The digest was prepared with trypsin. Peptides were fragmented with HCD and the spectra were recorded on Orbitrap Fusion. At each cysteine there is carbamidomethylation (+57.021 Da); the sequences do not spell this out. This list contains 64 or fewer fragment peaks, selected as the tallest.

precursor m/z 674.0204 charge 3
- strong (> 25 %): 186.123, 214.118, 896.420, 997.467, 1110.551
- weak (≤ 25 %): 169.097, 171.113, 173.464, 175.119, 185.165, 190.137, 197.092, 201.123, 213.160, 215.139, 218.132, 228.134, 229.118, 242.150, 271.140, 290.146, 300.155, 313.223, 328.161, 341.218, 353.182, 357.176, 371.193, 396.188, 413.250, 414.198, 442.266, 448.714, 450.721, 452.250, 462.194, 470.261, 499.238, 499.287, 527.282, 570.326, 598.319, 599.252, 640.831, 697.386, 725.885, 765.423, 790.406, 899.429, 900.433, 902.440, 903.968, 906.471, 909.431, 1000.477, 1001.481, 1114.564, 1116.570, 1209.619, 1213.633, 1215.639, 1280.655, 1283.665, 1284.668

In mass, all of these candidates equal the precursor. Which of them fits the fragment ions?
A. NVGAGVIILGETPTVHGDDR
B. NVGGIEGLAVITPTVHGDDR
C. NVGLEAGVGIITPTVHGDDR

NVGGIEGLAVITPTVHGDDR, option B.

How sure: 0.99
Interpreted peaks:
internal-GI	171.11
y(1)+	175.12
internal-VI-CO	185.17
a(2)+	186.12
b(2)-NH3+	197.09
internal-TV	201.12
internal-VI	213.16
b(2)+	214.12
internal-IT	215.14
internal-GGI	228.13
internal-GLA	242.15
b(3)+	271.14
y(2)+	290.15
internal-GIE	300.16
b(4)+	328.16
internal-GLAV	341.22
internal-GGIE	357.18
internal-EGLA	371.19
y(8)++	448.71
y(4)+	462.19
y(9)++	499.24
y(5)+	599.25
y(12)++	640.83
y(14)++	725.89
y(15)++	790.41
y(8)+	896.42
y(18)++	903.97
y(9)+	997.47
y(10)+	1110.55
y(11)+	1209.62
y(12)+	1280.66